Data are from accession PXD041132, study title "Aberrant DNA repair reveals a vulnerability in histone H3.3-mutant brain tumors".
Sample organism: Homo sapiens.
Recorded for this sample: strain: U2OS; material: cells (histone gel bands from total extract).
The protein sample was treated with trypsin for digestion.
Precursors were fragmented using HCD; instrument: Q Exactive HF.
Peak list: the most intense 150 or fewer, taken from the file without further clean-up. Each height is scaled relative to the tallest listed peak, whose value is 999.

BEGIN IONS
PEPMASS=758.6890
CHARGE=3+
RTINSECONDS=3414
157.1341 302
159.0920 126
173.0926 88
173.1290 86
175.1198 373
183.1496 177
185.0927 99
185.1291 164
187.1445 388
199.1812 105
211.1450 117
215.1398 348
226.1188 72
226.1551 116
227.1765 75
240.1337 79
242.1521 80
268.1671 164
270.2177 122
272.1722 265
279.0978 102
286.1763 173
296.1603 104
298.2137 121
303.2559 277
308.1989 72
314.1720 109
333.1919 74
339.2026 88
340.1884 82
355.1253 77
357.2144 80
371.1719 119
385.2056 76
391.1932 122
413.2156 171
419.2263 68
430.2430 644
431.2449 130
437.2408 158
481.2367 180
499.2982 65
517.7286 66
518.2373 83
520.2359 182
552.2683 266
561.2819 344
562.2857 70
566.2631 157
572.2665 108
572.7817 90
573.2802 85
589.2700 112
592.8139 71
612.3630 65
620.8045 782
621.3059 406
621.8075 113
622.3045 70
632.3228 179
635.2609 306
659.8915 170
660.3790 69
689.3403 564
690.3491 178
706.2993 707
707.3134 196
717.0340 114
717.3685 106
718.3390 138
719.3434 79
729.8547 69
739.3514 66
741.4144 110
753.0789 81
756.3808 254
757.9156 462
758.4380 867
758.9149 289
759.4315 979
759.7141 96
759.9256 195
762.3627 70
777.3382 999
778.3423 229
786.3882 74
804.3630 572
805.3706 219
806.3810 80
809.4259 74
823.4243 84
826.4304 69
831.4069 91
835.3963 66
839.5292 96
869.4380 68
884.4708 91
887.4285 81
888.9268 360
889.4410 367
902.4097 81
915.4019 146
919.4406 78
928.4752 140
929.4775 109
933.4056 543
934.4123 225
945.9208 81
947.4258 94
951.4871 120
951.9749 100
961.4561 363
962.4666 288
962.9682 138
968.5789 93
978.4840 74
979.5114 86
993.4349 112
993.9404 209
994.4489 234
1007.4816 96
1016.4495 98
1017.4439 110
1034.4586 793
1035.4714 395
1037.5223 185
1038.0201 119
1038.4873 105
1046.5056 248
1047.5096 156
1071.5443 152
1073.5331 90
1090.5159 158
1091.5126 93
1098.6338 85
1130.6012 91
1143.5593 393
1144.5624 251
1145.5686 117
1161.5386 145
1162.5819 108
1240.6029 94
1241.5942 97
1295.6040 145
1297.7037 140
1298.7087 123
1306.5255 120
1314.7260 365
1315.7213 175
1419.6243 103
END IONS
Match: SPWSNK(+56.03)YDPPLEDGAMPSAR, likely, 80%
Measured neutral mass: 2273.045 Da
Annotation:
m/z 159.0920: immonium W
m/z 175.1198: y1
m/z 185.0927: b2
m/z 308.1989: int. PPL
m/z 333.1919: y3
m/z 340.1884: int. PLE
m/z 371.1719: b3
m/z 413.2156: y4-NH3
m/z 430.2430: y4
m/z 431.2449: y4 M+1
m/z 437.2408: int. PPLE
m/z 517.7286: b8 2+
m/z 552.2683: int. PPLED
m/z 561.2819: y5
m/z 562.2857: y5 M+1
m/z 566.2631: b9 2+
m/z 572.2665: y11 2+
m/z 620.8045: y12 2+
m/z 621.3059: y12 2+ M+1
m/z 621.8075: y12 2+ M+2
m/z 622.3045: y12 2+ M+3
m/z 632.3228: y6
m/z 689.3403: y7
m/z 690.3491: y7 M+1
m/z 739.3514: b6-NH3
m/z 756.3808: b6
m/z 804.3630: y8
m/z 805.3706: y8 M+1
m/z 806.3810: y8 M+2
m/z 902.4097: b7-NH3
m/z 915.4019: y9-H2O
m/z 919.4406: b7
m/z 933.4056: y9
m/z 934.4123: y9 M+1
m/z 1016.4495: b8-H2O
m/z 1017.4439: b8-NH3
m/z 1034.4586: b8
m/z 1046.5056: y10
m/z 1047.5096: y10 M+1
m/z 1143.5593: y11
m/z 1144.5624: y11 M+1
m/z 1145.5686: y11 M+2
m/z 1240.6029: y12